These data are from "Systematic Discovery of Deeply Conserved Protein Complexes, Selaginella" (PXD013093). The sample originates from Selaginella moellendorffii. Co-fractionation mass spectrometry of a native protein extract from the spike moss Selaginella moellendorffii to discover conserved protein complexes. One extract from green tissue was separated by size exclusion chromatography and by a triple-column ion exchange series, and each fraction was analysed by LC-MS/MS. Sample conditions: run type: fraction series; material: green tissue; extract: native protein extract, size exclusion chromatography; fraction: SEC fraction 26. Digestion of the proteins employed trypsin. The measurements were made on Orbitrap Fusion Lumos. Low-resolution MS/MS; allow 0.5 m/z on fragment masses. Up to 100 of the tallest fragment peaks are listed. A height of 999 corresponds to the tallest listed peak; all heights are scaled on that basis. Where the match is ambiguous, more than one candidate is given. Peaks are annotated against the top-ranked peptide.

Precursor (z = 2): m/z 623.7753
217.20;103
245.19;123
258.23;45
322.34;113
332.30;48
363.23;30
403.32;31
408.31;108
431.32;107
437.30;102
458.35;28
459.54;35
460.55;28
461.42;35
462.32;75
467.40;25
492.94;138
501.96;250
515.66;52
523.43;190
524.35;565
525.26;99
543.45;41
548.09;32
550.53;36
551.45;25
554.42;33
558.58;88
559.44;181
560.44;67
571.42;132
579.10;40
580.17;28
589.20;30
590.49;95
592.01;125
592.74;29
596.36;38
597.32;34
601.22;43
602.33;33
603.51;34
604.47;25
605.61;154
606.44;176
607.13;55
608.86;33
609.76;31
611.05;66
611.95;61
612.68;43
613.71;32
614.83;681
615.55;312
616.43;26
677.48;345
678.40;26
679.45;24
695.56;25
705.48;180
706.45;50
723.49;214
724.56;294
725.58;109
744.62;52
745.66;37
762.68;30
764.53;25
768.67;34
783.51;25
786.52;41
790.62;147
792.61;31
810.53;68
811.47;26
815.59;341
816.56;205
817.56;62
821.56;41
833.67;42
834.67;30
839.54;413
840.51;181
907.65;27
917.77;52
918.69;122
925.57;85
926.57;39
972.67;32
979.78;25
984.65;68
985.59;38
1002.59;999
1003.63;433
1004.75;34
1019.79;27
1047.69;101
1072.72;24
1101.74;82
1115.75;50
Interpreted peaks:
y2+	322.34
y3+	437.30
y4+	524.35
y6+	724.56
y7+	839.54
y8+	1002.59
y8++	501.96
y9+	1115.75
y9++	558.58
b2+	245.19
b3+	408.31
b4+	523.43
b6+	723.49
b7+	810.53
b8+	925.57
b9+	1072.72
y7-H2O+	821.56
y8-H2O+	984.65
y8-H2O++	492.94
b6-H2O+	705.48
b7-H2O+	792.61
a2+	217.20
b5-H2O+ or y5-NH3+	606.44
parent-H2O++	614.83
y4+ 13C	525.26
y6+ 13C	725.58
b7+ 13C	811.47
y7+ 13C	840.51
b8+ 13C	926.57
y8+ 13C	1003.63
Assignment: MLYDTVSDM(+15.99)R
Conf.: 0.99
Mods: oxidation on M9 | Molecular formula: C51H83N13O19S2 | Share of listed intensity explained: 57% | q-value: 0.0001 | Protein: 3-beta hydroxysteroid dehydrogenase/isomerase domain-containing protein (SELMODRAFT_227661, D8R4V2) | Location: 307-316 | Observed mass: 1245.536 Da